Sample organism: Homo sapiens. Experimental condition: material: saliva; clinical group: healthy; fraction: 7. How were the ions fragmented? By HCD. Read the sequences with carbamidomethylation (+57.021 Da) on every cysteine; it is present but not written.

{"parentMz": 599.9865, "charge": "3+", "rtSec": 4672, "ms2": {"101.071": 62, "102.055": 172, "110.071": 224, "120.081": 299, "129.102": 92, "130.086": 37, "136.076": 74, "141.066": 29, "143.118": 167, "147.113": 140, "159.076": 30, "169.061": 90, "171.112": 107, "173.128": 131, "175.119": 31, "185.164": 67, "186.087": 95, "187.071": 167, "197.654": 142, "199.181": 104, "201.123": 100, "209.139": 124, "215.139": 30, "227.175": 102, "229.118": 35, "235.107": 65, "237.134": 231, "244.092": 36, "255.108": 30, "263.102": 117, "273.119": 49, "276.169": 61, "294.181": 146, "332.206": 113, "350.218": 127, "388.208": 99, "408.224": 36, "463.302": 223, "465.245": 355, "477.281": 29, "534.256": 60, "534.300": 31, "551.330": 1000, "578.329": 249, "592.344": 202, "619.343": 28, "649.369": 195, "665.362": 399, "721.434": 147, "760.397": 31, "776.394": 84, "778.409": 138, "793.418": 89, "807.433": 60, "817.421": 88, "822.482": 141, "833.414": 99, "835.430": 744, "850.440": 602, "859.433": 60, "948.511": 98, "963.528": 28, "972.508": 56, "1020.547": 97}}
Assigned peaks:
  147.113 y1
  294.181 y2
  408.224 y3
  465.245 y4
  578.329 y5
  665.362 y6
  793.418 y7
  850.440 y8
  963.528 y9
  1020.547 y10
  237.134 b2
  350.218 b3
  463.302 b4
  592.344 b5
  649.369 b6
  778.409 b7
  835.430 b8
  948.511 b9
  129.102 y1-18
  130.086 y1-17
  276.169 y2-18
  776.394 y7-17
  388.208 y7-18^2+
  833.414 y8-17
  332.206 b3-18
  760.397 b7-18
  817.421 b8-18
  209.139 a2
  807.433 a8
  143.118 GL-28 internal
  159.076 EG-28 internal
  169.061 EG-18 internal
  171.112 GL internal
  173.128 SL-28 internal
  186.087 GQ internal
  187.071 EG internal
  199.181 LL-28 internal
  201.123 SL internal
  227.175 LL internal
  244.092 GEG internal
  255.108 GQS-18 internal
  273.119 GQS internal
  101.071 imm. Q
  102.055 imm. E
  110.071 imm. H
  120.081 imm. F
Likeliest peptide: HVLLEGEGLGQSLGNFK (confident)
Modifications: none
Calculated monoisotopic mass: 1796.9421 Da
Share of listed intensity explained: 76%
Backbone bonds with an ion: 15 of 16
Taxon: Homo sapiens